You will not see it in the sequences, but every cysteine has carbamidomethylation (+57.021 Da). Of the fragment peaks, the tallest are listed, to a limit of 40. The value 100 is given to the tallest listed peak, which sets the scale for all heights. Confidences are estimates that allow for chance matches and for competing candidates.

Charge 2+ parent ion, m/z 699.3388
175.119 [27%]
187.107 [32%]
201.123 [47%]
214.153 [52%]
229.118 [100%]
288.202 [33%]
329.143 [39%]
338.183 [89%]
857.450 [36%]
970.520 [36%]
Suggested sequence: VELAAQGEFDYR
Estimated confidence: 90%
Mods: none
Mass error: +0.5 ppm
Intensity explained: 54%
Precursor neutral mass: 1396.663 Da
Order not fixed by the main ion series: V1-E2, L3-D10
Explained peaks:
mz,ion
175.119,y1
201.123,a2
229.118,b2
338.183,y2

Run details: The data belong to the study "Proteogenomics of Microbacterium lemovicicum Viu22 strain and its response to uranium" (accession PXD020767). Sample: Microbacterium sp. LEw-1055. Experimental condition: strain: Viu22. Enzyme used for proteolysis: trypsin. The data come from Q Exactive HF.